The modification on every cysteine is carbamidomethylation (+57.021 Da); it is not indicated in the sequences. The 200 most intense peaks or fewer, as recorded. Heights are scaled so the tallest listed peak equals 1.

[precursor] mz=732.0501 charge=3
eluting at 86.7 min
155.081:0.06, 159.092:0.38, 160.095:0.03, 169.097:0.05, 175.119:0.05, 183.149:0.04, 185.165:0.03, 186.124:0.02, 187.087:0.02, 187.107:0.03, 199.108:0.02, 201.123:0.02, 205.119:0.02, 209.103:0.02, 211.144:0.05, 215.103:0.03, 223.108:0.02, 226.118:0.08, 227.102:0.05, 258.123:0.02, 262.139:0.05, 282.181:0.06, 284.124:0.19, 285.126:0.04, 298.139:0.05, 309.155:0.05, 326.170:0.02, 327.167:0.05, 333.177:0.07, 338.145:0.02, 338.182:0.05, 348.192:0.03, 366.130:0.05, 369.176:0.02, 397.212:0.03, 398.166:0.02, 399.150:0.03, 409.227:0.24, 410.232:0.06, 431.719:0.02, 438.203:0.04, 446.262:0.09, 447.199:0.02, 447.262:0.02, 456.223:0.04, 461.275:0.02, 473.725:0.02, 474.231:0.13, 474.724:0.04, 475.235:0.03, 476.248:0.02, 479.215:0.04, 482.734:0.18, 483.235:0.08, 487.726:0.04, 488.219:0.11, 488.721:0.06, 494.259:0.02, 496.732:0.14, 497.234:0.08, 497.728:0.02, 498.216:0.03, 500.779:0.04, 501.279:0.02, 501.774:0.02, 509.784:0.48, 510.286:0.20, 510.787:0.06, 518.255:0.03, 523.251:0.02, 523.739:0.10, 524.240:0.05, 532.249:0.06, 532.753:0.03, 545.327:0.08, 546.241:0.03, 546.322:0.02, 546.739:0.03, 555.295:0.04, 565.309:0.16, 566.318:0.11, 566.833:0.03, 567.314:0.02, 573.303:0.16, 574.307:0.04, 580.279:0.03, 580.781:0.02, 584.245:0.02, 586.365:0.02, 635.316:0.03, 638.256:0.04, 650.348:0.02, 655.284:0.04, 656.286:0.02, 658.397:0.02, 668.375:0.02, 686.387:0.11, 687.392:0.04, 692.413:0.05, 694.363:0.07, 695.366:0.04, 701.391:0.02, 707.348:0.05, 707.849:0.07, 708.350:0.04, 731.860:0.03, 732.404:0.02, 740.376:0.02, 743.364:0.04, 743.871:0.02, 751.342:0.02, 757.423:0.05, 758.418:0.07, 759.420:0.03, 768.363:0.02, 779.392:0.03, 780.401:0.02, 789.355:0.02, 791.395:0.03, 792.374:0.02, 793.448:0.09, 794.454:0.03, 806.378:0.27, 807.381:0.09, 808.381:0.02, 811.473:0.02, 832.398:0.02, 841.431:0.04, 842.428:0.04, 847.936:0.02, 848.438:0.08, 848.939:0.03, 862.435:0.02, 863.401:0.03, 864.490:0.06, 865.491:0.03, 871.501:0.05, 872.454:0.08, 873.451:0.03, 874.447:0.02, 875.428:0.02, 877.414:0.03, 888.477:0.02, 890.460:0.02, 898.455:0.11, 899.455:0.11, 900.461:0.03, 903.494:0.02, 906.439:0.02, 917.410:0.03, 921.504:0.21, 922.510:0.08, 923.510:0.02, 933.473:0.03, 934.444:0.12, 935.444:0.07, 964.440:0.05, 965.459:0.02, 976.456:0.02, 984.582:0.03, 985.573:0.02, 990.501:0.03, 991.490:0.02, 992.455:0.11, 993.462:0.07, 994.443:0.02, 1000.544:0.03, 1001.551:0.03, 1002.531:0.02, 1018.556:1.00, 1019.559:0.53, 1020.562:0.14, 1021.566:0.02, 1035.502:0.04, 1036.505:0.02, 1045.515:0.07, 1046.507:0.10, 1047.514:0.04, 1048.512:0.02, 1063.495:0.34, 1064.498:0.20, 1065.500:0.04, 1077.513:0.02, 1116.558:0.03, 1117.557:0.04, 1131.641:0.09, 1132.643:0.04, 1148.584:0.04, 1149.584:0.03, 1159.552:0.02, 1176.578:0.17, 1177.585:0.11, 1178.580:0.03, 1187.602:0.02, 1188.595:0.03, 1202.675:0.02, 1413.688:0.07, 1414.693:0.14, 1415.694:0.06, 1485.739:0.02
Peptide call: VTHAPEGNWALPGATFVIADK
Match confidence: very strong, 99%
Alternative assignments: none
Chemical formula: C101H152N26O29
Calculated monoisotopic mass: 2193.1219 Da
Mass error: +3.0 ppm
Share of listed intensity explained: 63%
Protein: Isoleucine--tRNA ligase (ileS, A0A3G8M7B3)
Protein positions: 273-293
Measured neutral mass: 2193.128 Da
Fragment ions:
ion	m/z
PG internal	155.081
imm(W)	159.092
imm(W) isotope	160.095
AP internal	169.097
LP-28 internal	183.149
PE-28 internal	199.108
b2	201.123
HA internal	209.103
LP internal	211.144
PGA internal	226.118
PE internal	227.102
WA internal	258.123
y2	262.139
ALP internal	282.181
PEG internal	284.124
PEG internal isotope	285.126
APE internal	298.139
b6-18^2+	309.155
PGAT internal	327.167
y3	333.177
b3	338.182
TFV internal	348.192
PEGN internal	398.166
y4	446.262
y4 isotope	447.262
TFVI internal	461.275
PGATF internal	474.231
PGATF internal isotope	475.235
b9-18^2+	487.726
b9-17^2+	488.219
b9-17^2+ isotope	488.721
b9^2+	496.732
b9^2+ isotope	497.234
y10-18^2+	500.779
y10-18^2+ isotope	501.279
y10^2+	509.784
y10^2+ isotope	510.286
y10^2+ 2nd isotope	510.787
b10-18^2+	523.251
b10-17^2+	523.739
b10-17^2+ isotope	524.240
b10^2+	532.249
b10^2+ isotope	532.753
y5	545.327
PGATFV internal	573.303
PGATFV internal isotope	574.307
b11-17^2+	580.279
b11-17^2+ isotope	580.781
PEGNW internal	584.245
b6	635.316
PEGNWA internal	655.284
PEGNWA internal isotope	656.286
b15-17^2+	743.364
b15-17^2+ isotope	743.871
b8-17	789.355
y7	793.448
y7 isotope	794.454
b8	806.378
b8 isotope	807.381
b8 2nd isotope	808.381
y8	864.490
y8 isotope	865.491
y9-18	903.494
y9	921.504
y9 isotope	922.510
y9 2nd isotope	923.510
b9	992.455
b9 isotope	993.462
y10-18	1000.544
y10-18 isotope	1001.551
y10	1018.556
y10 isotope	1019.559
y10 2nd isotope	1020.562
y10 3rd isotope	1021.566
a10	1035.502
a10 isotope	1036.505
b10	1063.495
b10 isotope	1064.498
b10 2nd isotope	1065.500
y11	1131.641
y11 isotope	1132.643
a11	1148.584
a11 isotope	1149.584
b11-17	1159.552
b11	1176.578
b11 isotope	1177.585
b11 2nd isotope	1178.580
y12	1202.675

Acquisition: Material from Methylocystis hydrogenophila was analysed. Conditions of this sample: strain: SC2; material: cells. The proteins were cleaved with trypsin. Measurements were performed with Q Exactive as the instrument.